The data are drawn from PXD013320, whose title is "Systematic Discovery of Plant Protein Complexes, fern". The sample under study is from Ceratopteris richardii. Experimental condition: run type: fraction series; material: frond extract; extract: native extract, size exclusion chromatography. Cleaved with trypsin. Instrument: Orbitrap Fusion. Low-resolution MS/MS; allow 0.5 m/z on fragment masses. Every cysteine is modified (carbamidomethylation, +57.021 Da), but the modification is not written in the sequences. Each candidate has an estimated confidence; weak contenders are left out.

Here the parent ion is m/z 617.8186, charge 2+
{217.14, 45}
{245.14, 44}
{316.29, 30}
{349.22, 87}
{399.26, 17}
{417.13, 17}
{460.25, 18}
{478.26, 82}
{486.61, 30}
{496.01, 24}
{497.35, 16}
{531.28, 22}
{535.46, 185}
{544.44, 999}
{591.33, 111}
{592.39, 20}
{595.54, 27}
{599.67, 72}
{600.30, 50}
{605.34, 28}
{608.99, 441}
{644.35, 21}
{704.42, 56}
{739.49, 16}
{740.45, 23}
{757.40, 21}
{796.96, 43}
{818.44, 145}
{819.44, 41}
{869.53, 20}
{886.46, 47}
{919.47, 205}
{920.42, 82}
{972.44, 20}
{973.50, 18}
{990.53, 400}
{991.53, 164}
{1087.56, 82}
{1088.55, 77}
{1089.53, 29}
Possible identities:
#1 FPATNLLESDK - very high
PTMs: none
Chemical formula: C55H87N13O19
Calculated monoisotopic mass: 1233.6241 Da
Matched intensity: 92%
Cleavages seen: 9 of 10
From protein: glutamate synthase (ferredoxin) (KP509_38G027700, A0A8T2Q2J3)
Residues: 534-544
Measured neutral mass: 1233.623 Da
Fragment ions: 544.44 -> y10 2+; 608.99 -> precursor-H2O 2+; 990.53 -> y9; 919.47 -> y8; 535.46 -> y10-H2O 2+; 991.53 -> y9 isotope; 818.44 -> y7; 591.33 -> y5; 349.22 -> y3; 1087.56 -> y10; 920.42 -> y8 isotope; 478.26 -> y4; 1088.55 -> b10; 704.42 -> y6; 886.46 -> b8; 217.14 -> a2; 819.44 -> y7 isotope; 316.29 -> b3; 1089.53 -> b10 isotope; 496.01 -> y9 2+; 740.45 -> b7-NH3; 531.28 -> b5; 644.35 -> b6; 757.40 -> b7; 592.39 -> y5 isotope; 972.44 -> y9-H2O; 869.53 -> b8-NH3; 460.25 -> y4-H2O; 399.26 -> b4-H2O; 417.13 -> b4; 739.49 -> b7-H2O